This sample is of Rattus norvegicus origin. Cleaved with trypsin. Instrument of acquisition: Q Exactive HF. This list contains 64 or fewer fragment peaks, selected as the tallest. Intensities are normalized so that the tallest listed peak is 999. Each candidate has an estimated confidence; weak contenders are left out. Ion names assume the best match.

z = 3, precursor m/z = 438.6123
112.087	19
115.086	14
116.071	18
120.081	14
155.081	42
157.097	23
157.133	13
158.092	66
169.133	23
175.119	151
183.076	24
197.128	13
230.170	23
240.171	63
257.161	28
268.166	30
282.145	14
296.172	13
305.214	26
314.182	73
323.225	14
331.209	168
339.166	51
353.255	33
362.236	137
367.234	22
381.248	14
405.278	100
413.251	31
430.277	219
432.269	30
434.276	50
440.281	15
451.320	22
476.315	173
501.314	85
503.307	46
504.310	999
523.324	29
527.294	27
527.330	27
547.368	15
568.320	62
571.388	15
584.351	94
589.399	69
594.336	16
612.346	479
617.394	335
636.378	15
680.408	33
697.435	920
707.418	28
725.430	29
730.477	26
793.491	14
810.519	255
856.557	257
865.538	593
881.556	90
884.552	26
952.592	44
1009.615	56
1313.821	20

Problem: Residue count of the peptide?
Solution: 11 residues in total.

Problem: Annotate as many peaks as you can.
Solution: Imm-R-NH3 112.087, internal-T(-18.01)A 155.081, internal-VG 157.097, y1-NH3 158.092, internal-IT(-18.01)-CO 169.133, y1 175.119, internal-IT(-18.01) 197.128, y2-NH3 257.161, internal-IT(-18.01)A 268.166, intact tag 305.214, y3-NH3 314.182, y3 331.209, b1 362.236, internal-IT(-18.01)AV 367.234, internal-ALIT(-18.01) 381.248, a2 405.278, y4-NH3 413.251, y4 430.277, a3 476.315, y5 501.314, b3 504.310, y6 584.351, a4 589.399, b4 617.394, y7-NH3 680.408, y7 697.435, b5 730.477, y8-NH3 793.491, y8 810.519, a7 856.557, y9 881.556, b7 884.552, y10 952.592, prec 1313.821

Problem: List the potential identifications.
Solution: (+304.21)-GAALIT(-18.01)AVGVR 90%

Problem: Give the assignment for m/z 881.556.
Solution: mz=881.556; ion=y9; description=the last 9 residues (ALITAVGVR), charge 1+

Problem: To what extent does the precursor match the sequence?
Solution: Using the theoretical m/z of 438.6123, one obtains an error of -0.1 ppm.

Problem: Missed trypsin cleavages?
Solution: None.